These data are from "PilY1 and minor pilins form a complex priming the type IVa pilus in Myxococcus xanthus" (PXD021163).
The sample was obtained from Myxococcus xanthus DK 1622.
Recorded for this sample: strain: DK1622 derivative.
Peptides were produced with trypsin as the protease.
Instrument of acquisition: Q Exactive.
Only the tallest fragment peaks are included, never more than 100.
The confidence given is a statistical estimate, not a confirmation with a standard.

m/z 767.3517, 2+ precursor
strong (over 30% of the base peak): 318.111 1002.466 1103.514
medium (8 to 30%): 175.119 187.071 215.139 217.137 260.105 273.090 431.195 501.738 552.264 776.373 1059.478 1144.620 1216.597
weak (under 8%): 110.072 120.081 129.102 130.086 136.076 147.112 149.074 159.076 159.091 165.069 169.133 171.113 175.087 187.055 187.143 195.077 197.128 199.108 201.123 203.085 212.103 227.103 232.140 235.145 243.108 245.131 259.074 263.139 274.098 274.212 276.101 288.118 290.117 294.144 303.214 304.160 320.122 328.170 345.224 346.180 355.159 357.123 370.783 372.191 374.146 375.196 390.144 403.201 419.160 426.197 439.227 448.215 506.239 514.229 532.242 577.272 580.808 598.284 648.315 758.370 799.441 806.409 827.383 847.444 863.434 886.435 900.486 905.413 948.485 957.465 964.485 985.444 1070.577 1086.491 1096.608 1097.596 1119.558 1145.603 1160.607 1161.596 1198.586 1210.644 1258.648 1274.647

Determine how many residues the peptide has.
The peptide is 14 residues long.

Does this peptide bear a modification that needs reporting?
No, none.

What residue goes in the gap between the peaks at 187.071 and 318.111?
Subtraction gives 131.040, which matches the residue mass of methionine (M) (131.040).

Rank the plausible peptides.
DAMITPEQAAMAER
ID confidence: probable, 90%

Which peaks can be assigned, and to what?
159.076 [a2], 171.113 [TP-CO internal], 175.119 [y1], 187.071 [b2], 187.143 [IT-CO internal], 197.128 [IT-H2O internal], 199.108 [TP internal], 203.085 [AM internal], 215.139 [IT internal], 217.137 [MI-CO internal], 227.103 [PE internal], 245.131 [MI internal], 290.117 [a3], 304.160 [y2], 318.111 [b3], 328.170 [MIT-H2O internal], 346.180 [MIT internal], 355.159 [PEQ internal], 375.196 [y3], 403.201 [a4], 426.197 [PEQA internal], 431.195 [b4], 501.738 [y9(2+)], 506.239 [y4], 514.229 [b5-H2O], 532.242 [b5], 552.264 [y10(2+)], 577.272 [y5], 648.315 [y6], 776.373 [y7], 905.413 [y8], 985.444 [y9-NH3], 1002.466 [y9], 1086.491 [y10-NH3], 1103.514 [y10], 1198.586 [y11-H2O], 1216.597 [y11]